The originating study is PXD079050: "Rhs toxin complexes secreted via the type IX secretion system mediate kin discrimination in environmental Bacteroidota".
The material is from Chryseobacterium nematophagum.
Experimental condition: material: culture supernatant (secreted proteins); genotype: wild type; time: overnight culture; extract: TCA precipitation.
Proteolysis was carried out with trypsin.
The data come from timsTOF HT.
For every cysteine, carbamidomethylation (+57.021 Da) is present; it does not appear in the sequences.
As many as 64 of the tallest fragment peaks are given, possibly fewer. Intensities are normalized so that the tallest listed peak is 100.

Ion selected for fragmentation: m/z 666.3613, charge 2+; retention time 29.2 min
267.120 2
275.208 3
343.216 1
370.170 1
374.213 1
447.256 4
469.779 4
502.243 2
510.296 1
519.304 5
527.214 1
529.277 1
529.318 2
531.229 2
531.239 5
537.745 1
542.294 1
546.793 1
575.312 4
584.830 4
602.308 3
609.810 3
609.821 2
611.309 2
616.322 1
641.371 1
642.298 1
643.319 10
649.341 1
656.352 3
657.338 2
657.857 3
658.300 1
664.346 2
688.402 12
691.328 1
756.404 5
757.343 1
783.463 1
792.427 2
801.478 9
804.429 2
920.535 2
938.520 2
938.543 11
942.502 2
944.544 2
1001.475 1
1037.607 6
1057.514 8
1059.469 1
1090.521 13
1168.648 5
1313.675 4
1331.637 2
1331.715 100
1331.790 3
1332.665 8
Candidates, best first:
  YMVHIIQGDKK (0.99)
Modified residues: none
Share of listed intensity explained: 66%
Cleavages seen: 9 of 10
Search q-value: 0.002
Taxon: Chryseobacterium nematophagum
Measured neutral mass: 1330.708 Da
Specificity: one end was not made by the enzyme
Residues whose order the peaks leave open: none
Peak annotations: a2 (267.120) | y2 (275.208) | y4 (447.256) | y8++ (469.779) | y9-H2O++ (510.296) | y9++ (519.304) | b4 (531.239) | y5 (575.312) | y10++ (584.830) | prec-NH3++ (657.857) | y6 (688.402) | y7-H2O (783.463) | y7 (801.478) | y8-H2O (920.535) | y8 (938.543) | b8 (942.502) | y9 (1037.607) | b9 (1057.514) | y10 (1168.648) | prec (1331.715)